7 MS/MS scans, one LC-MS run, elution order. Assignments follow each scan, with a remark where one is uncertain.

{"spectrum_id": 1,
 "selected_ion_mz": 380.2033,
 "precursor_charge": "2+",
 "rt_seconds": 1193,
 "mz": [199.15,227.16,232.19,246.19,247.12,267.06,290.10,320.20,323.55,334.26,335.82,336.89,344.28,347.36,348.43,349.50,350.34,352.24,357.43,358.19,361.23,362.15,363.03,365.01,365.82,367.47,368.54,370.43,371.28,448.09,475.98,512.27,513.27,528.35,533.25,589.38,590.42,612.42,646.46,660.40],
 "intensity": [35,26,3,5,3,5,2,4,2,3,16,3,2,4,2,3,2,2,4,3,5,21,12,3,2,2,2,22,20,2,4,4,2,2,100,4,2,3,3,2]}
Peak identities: y_2 (232.19); y_3 (347.36); y_5 (533.25); y_6 (646.46); b_2 (227.16); b_5 (528.35); a_2 (199.15)
Top hit: LIGEN[Deamidated]GR (95%)

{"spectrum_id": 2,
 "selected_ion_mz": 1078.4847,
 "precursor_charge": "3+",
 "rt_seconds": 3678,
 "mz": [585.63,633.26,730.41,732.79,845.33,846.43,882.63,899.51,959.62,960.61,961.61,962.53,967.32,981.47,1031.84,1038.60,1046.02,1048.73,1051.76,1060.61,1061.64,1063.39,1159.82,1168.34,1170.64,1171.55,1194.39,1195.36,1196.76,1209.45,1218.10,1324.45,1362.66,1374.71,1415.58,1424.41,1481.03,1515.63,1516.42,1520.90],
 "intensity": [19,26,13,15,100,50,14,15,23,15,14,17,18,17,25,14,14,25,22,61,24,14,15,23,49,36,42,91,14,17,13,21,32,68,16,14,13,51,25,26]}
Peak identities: y_6 (633.26); y_8 (845.33); y_11 (1170.64); y_27++ (1324.45); y_28++ (1374.71); y_29++ (1424.41); b_10 (959.62); b_15 (1362.66); b_17 (1520.90); b_25++ (1195.36); b_31++ (1515.63); y_7-H2O (730.41); y_8 isotope (846.43); b_10 isotope (960.61); y_11 isotope (1171.55)
Top hit: LSVSVTGAEN[Deamidated]GSGDSASLADDEPDIPDPM[Oxidation]NAGK (20%); else LSVSVTGAENGSGDSASLADDEPDIPDPM[Oxidation]N[Deamidated]AGK (15%); else LSVSVTGAENGSGDSASLADDEPDIPDPM[Oxidation]NAGK isolated at M+1 (15%)

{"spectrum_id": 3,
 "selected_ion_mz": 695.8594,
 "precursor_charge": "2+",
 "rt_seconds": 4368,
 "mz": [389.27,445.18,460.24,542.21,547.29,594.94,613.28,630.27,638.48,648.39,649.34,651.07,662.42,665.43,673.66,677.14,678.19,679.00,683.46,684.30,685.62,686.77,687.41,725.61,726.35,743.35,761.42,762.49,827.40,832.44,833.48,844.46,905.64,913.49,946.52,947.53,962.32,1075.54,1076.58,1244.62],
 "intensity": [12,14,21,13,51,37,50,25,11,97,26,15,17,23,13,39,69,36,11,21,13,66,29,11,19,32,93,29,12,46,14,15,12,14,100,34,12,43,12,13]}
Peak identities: y_3 (389.27); y_4 (460.24); y_5 (547.29); y_6 (648.39); y_7 (761.42); y_8 (832.44); y_9 (946.52); y_10 (1075.54); y_11++ (594.94); y_12++ (638.48); b_4 (445.18); b_6 (630.27); b_7 (743.35); b_8 (844.46); b_12 (1244.62); b_5-NH3 (542.21); b_6-NH3 (613.28); b_7-NH3 (726.35); b_8-NH3 (827.40); b_9-H2O (913.49); parent-H2O++ (686.77); y_6 isotope (649.34); y_7 isotope (762.49); y_8 isotope (833.48); y_9 isotope (947.53); y_10 isotope (1076.58)
Top hit: N[Deamidated]SLENALTSALEK (95%)

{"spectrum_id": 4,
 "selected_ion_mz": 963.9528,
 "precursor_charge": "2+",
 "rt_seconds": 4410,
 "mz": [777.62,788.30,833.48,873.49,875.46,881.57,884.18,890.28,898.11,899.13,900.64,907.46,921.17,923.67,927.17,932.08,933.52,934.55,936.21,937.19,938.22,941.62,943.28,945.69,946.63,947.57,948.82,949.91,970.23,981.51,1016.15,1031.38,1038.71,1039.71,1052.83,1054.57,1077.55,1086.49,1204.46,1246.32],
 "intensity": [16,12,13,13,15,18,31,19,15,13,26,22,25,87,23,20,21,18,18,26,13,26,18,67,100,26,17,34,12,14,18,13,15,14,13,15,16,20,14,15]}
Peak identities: y_8 (890.28); b_8 or y_8-NH3 (873.49)
Top hit: TADIDEDIYLETGSEVR isolated at M+1 (60%)

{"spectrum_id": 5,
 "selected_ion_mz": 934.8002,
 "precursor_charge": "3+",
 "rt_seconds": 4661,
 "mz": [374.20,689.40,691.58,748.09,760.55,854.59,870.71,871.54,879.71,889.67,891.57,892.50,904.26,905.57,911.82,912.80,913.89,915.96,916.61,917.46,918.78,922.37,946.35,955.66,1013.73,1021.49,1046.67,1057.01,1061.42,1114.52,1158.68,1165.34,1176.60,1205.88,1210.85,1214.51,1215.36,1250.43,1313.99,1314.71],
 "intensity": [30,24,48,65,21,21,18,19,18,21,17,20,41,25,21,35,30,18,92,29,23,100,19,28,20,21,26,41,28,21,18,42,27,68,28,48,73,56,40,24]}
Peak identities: y_3 (374.20); y_6 (689.40); y_7 (760.55); y_8 (889.67); y_10 (1061.42); y_11 (1176.60); b_18++ (1021.49); b_19++ (1057.01); b_20++ (1114.52); b_21++ (1165.34); b_22++ (1214.51); b_23++ (1250.43); b_24++ (1313.99); y_11-H2O (1158.68); b_12-H2O++ (691.58); b_13-H2O++ (748.09); b_22-H2O++ (1205.88)
Top hit: RGELQIETEELTILDGDEADTVAQR isolated at M+1 (90%)

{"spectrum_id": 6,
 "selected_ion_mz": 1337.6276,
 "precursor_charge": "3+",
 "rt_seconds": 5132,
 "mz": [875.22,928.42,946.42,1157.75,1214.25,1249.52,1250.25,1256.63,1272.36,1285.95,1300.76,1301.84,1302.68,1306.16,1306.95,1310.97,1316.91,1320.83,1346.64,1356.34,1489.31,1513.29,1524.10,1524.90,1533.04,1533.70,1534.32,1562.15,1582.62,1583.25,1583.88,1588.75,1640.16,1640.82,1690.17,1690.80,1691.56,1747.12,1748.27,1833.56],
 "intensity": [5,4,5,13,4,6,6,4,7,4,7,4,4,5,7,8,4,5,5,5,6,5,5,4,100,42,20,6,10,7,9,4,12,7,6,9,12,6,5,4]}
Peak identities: y_22++ (1157.75); y_23++ (1214.25); y_25++ (1306.16); y_30++ (1533.04); y_31++ (1582.62); y_32++ (1640.16); y_34++ (1747.12); b_9 (946.42); b_16 (1583.88); b_9-H2O (928.42); b_33++ or y_33++ (1690.80)
Top hit: TEDGDLTDVPEGAVLALSSEFDGEFDGDADKLAGIVDAR isolated at M+1 (40%)

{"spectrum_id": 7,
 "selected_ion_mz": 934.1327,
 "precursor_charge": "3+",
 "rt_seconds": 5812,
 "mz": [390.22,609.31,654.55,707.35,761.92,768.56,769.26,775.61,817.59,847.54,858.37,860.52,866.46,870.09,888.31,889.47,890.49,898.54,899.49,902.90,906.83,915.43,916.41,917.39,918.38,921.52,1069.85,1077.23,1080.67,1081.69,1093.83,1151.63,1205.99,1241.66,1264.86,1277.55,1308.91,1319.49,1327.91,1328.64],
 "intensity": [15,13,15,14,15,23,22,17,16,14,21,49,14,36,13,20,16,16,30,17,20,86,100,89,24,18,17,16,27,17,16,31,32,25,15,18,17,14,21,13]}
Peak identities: y_4 (390.22); y_8 (866.46); y_10 (1080.67); y_11 (1151.63); y_12 (1264.86); b_7 (817.59); b_11++ (654.55); b_13++ (768.56); b_15++ (860.52); b_21++ (1205.99); y_10 isotope (1081.69)
Top hit: RFADIDVFDVELDIADVDDFVAATK isolated at M+1 (90%)

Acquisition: Organism(s): Haloferax volcanii. Sample conditions: strain: H66; genotype: wild type; material: cells; extract: cytosolic fraction; medium: Hv-Ca medium with uracil; time: exponential phase (OD650 0.6-0.74). Digestion enzyme: trypsin. Mass spectrometer LTQ Orbitrap Velos, fragmentation CID. MS2 resolution: low (0.5 m/z tolerance).